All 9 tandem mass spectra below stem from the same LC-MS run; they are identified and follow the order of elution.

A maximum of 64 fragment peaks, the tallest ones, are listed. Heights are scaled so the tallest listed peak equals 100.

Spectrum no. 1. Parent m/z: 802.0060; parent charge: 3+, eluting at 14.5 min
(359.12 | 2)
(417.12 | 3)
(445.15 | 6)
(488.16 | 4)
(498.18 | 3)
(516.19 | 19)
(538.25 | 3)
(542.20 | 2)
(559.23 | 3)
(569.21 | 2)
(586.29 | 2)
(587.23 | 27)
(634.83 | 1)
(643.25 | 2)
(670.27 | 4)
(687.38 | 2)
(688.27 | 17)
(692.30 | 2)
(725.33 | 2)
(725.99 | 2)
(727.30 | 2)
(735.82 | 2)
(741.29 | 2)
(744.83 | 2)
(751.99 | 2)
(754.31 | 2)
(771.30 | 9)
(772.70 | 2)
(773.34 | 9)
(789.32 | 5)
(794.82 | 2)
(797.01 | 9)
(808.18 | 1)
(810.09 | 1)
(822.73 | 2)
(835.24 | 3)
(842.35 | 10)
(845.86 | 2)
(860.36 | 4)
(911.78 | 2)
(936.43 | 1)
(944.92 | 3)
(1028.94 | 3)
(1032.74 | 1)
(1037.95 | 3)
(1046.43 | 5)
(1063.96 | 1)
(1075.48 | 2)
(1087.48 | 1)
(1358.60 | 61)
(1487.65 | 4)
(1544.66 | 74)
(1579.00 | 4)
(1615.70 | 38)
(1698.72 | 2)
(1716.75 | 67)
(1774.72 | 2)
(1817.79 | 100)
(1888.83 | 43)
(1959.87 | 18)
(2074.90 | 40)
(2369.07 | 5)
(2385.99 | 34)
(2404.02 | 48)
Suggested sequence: DDVDAATTAGEPGESGAHEGQYAR - 0.99
Species: Periconia digitata
Matched peaks: y10 at 1075.48; y10 2+ at 538.25; y13 at 1358.60; y14 at 1487.65; y15 at 1544.66; y16 at 1615.70; y17 at 1716.75; y18 at 1817.79; y19 at 1888.83; y19 2+ at 944.92; y20 at 1959.87; y21 at 2074.90; y21 2+ at 1037.95; y21 3+ at 692.30; y22 2+ at 1087.48; y22 3+ at 725.33; b4 at 445.15; b5 at 516.19; b6 at 587.23; b7 at 688.27; b8 at 789.32; b9 at 860.36; b11 at 1046.43; y17-H2O at 1698.72; y21-H2O 2+ at 1028.94; b5-H2O at 498.18; b7-H2O at 670.27; b8-H2O at 771.30; b9-H2O at 842.35; parent at 2404.02

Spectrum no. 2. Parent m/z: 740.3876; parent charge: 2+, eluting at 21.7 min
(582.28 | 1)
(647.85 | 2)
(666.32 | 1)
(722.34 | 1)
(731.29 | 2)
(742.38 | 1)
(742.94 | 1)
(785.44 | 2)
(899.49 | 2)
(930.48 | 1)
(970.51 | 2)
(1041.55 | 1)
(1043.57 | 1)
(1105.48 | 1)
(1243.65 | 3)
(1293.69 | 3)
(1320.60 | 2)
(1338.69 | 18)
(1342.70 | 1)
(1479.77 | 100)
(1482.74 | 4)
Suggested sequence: HVEAIDGLQEQIK - 0.90
Species: Periconia digitata
Matched peaks: y8 at 930.48; y9 at 1043.57; y11 at 1243.65; y12 at 1342.70; b7 at 722.34; parent at 1479.77

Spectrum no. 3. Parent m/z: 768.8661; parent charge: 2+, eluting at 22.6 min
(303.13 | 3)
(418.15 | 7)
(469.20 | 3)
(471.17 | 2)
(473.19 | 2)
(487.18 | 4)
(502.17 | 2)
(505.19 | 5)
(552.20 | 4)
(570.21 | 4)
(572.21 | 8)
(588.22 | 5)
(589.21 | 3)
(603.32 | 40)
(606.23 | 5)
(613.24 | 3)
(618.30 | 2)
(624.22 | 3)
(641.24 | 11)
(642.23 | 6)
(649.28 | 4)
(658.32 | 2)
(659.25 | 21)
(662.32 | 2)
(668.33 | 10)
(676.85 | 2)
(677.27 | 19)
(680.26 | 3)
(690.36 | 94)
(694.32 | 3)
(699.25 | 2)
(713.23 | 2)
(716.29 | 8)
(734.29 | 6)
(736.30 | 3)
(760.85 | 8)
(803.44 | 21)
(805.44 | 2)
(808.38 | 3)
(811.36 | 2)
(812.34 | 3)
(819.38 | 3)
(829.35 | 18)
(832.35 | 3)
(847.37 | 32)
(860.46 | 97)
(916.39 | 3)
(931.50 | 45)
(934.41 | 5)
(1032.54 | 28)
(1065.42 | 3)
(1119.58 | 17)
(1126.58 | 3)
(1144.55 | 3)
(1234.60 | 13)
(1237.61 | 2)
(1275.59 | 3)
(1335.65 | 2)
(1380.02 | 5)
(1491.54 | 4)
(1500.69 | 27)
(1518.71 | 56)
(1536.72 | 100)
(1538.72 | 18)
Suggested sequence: SNTDSTAGISPIMSR - 0.99
Species: Periconia digitata
Matched peaks: y5 at 603.32; y6 at 690.36; y7 at 803.44; y8 at 860.46; y9 at 931.50; y10 at 1032.54; y11 at 1119.58; y12 at 1234.60; y13 at 1335.65; y13 2+ at 668.33; b3 at 303.13; b4 at 418.15; b5 at 505.19; b6 at 606.23; b7 at 677.27; b8 at 734.29; b9 at 847.37; b10 at 934.41; b12 at 1144.55; b13 at 1275.59; b5-H2O at 487.18; b6-H2O at 588.22; b6-NH3 at 589.21; b8-H2O at 716.29; b10-H2O at 916.39; a7 at 649.28; a9 at 819.38; parent at 1536.72

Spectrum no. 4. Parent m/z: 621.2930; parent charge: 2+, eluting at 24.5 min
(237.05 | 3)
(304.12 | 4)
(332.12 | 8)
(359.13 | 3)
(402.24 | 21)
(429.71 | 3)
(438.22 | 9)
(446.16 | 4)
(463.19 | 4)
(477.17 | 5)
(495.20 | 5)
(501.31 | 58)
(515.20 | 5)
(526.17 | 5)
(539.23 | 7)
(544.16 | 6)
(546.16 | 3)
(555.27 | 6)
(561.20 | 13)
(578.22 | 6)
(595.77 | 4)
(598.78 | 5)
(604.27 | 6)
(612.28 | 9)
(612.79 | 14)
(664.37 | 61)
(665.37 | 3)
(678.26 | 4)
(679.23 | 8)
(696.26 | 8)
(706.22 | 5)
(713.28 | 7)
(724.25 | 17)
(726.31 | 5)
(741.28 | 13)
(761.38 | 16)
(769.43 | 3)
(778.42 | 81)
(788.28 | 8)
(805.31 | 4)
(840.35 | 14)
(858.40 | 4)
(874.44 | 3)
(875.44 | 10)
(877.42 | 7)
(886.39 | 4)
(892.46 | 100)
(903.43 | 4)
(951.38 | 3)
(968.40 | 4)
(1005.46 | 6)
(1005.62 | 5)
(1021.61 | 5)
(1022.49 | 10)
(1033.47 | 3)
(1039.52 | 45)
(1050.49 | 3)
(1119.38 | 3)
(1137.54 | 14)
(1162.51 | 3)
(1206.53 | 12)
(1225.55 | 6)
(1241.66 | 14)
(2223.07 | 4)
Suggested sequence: DSFNNYVQVR - 0.99
Species: Periconia digitata
Matched peaks: y3 at 402.24; y4 at 501.31; y5 at 664.37; y6 at 778.42; y7 at 892.46; y8 at 1039.52; b5 at 578.22; b6 at 741.28; b7 at 840.35; b8 at 968.40; y6-NH3 at 761.38; y7-NH3 at 875.44; y7-NH3 2+ at 438.22; y8-NH3 at 1022.49; y9-NH3 2+ at 555.27; b3-H2O at 332.12; b5-NH3 at 561.20; b6-NH3 at 724.25; b8-NH3 at 951.38; a6 at 713.28; parent-H2O 2+ at 612.28; parent-NH3 2+ at 612.79; internal SFNN at 463.19

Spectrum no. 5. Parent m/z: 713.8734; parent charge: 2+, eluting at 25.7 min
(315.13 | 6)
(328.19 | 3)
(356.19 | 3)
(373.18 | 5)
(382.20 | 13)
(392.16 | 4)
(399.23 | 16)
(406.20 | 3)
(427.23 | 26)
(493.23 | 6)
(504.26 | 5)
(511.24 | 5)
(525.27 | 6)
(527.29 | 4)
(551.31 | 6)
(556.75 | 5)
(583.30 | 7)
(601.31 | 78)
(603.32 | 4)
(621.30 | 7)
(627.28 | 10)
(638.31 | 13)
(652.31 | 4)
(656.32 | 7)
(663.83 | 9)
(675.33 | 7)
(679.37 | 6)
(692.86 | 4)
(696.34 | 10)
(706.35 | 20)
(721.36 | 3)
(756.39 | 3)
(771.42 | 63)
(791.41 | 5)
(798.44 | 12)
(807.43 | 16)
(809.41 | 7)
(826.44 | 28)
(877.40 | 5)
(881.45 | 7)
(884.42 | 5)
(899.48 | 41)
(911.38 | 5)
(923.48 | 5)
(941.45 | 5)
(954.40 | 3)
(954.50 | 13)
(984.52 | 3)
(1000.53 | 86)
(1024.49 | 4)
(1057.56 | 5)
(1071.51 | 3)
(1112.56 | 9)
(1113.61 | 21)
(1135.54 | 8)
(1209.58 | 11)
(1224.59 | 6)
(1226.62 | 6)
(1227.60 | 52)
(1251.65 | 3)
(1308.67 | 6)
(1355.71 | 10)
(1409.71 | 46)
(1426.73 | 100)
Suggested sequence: AAGNITQGLPIEDK - 0.99
Species: Periconia digitata
Matched peaks: y4 at 504.26; y5 at 601.31; y7 at 771.42; y8 at 899.48; y9 at 1000.53; y10 at 1113.61; y13 at 1355.71; b5 at 427.23; b7 at 656.32; b9 at 826.44; b10 at 923.48; y5-H2O at 583.30; b6-NH3 at 511.24; b7-H2O at 638.31; b8-NH3 at 696.34; b9-NH3 at 809.41; a9 at 798.44; parent at 1426.73; internal AGNI at 356.19

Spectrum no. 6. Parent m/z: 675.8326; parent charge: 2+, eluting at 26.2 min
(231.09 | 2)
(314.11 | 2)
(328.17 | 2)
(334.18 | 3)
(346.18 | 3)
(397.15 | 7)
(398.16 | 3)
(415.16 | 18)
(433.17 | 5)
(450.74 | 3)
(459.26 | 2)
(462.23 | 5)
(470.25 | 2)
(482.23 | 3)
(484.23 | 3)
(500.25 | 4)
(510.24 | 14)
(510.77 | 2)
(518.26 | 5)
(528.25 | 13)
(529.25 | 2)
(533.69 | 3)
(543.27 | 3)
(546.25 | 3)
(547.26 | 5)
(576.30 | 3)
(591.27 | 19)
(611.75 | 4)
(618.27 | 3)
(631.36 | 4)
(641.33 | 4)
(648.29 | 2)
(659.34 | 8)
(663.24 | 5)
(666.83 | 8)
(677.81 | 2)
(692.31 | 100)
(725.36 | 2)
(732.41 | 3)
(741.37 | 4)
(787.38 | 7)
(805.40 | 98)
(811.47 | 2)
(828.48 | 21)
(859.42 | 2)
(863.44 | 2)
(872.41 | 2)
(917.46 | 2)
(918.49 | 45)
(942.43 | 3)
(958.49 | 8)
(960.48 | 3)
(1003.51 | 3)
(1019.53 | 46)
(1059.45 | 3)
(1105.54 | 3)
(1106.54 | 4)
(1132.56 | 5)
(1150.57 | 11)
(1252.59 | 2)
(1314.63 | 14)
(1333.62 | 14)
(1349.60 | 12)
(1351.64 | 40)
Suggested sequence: EAMTLITEEASR - 0.99
Species: Periconia digitata
Matched peaks: y4 at 462.23; y5 at 591.27; y6 at 692.31; y7 at 805.40; y8 at 918.49; y9 at 1019.53; y10 at 1150.57; b4 at 433.17; b5 at 546.25; b6 at 659.34; y7-H2O at 787.38; y8-H2O 2+ at 450.74; y10-H2O at 1132.56; b4-H2O at 415.16; b5-H2O at 528.25; b6-H2O at 641.33; a5 at 518.26; parent-H2O 2+ at 666.83; internal MTL-H2O at 328.17; internal MTL at 346.18; internal MTLI at 459.26

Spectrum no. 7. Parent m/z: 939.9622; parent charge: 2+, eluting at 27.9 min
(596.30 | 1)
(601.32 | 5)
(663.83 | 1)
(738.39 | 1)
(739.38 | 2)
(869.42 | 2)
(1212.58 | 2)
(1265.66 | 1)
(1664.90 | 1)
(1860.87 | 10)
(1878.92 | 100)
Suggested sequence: ATAFYLQNTMHPELSR - 0.90
Species: Periconia digitata
Matched peaks: y5 at 601.32; y6 at 738.39; y7 at 869.42; y10 at 1212.58; parent at 1878.92

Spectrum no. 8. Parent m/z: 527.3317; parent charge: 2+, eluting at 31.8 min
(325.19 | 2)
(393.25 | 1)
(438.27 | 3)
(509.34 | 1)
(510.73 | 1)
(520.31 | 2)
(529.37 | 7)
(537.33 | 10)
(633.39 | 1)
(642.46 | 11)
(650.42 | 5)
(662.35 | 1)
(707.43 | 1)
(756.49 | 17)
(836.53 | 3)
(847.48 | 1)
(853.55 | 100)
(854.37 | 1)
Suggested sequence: TVPNILVLGK - 0.90
Species: Periconia digitata
Matched peaks: y5 at 529.37; y6 at 642.46; y7 at 756.49; y8 at 853.55; y8-NH3 at 836.53; internal PNI at 325.19

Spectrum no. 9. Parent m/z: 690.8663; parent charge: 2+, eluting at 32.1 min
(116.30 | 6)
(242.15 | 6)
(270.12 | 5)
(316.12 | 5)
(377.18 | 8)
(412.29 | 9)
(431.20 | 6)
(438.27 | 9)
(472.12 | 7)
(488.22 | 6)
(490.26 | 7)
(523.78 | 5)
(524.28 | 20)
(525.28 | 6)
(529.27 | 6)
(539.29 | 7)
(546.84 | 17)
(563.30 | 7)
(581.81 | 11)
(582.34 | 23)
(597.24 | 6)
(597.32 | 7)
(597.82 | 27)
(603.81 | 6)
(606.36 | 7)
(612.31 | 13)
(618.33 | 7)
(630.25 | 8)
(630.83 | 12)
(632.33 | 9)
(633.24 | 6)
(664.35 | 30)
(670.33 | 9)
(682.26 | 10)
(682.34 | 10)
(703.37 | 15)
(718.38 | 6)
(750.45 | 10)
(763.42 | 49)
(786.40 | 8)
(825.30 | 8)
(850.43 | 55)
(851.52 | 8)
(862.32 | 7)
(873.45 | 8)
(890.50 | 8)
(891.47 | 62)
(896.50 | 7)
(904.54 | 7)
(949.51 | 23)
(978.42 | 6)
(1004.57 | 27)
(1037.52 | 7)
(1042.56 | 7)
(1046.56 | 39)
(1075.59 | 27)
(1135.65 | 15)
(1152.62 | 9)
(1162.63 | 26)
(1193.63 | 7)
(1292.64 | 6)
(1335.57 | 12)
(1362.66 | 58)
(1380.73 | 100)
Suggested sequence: FASALQVLTESSK - 0.99
Species: Periconia digitata
Matched peaks: y6 at 664.35; y7 at 763.42; y8 at 891.47; y9 at 1004.57; y10 at 1075.59; y11 at 1162.63; y11 2+ at 581.81; b4 at 377.18; b5 at 490.26; b6 at 618.33; b10-H2O at 1042.56; parent at 1380.73
Probably co-isolated: ANFPVFATQDLR [z=2] - y5 at 632.33; y6 at 703.37; y7 at 850.43; y8 at 949.51; y9 at 1046.56; y10 at 1193.63

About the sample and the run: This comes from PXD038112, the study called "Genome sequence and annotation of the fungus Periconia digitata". Species of origin: Periconia digitata. Proteomic data were generated to support genome annotation of the fungus Periconia digitata, grown in several liquid media. Mycelium proteins were extracted sequentially with different buffers and analysed by LC-MS/MS. The sample: strain: Y3 (CNCM I-4278); material: mycelium. The digest was prepared with trypsin. Data were collected on timsTOF Pro.